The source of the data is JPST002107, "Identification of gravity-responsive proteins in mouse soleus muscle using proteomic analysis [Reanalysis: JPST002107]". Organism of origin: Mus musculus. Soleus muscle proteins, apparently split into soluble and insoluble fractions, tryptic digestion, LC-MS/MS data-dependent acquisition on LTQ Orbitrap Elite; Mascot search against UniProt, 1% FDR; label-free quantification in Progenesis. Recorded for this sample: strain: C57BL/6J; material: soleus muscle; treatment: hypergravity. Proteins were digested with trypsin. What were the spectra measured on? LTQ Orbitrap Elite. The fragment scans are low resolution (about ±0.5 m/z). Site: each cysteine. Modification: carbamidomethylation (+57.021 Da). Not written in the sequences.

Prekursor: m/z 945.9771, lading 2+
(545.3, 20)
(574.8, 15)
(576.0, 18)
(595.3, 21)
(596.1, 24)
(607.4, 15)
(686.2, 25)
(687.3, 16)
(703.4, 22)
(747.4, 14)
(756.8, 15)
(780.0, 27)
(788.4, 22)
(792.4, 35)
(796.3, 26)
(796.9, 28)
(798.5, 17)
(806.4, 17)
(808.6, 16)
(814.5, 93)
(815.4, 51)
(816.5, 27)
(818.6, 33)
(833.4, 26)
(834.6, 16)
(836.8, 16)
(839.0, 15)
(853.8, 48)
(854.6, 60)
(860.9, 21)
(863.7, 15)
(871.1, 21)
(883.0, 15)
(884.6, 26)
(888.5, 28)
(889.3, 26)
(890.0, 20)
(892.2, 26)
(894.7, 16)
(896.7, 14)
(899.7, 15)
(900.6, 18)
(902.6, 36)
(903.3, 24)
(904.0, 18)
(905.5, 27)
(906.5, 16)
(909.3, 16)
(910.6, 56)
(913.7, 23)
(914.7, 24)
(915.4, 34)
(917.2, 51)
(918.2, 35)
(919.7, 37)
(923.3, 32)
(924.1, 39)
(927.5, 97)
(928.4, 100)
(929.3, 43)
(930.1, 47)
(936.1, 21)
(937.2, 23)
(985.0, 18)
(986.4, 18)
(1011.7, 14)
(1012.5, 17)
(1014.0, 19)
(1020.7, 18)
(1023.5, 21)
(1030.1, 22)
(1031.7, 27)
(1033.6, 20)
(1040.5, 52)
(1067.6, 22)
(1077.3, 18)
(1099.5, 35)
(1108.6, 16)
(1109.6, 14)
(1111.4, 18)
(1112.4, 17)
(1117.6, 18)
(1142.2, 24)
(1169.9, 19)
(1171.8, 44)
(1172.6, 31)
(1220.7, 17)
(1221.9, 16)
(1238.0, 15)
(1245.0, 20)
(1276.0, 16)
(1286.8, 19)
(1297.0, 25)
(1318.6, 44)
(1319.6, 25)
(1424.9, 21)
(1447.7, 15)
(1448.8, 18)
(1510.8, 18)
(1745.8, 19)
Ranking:
1. LAMQEFMILPVGASSFK with a sodium ion in place of a proton (+21.982 Da); the site is not settled (40%)
Observed mass: 1889.940 Da
Marked peaks: 1099.5 b9, 792.4 y8, 888.5 y9-NH3, 905.5 y9, 596.1 y6, 937.2 precursor-H2O++, 788.4 y14++, 595.3 b5, 1510.8 b14, 986.4 b8, 906.5 y9 M+1, 1447.7 y13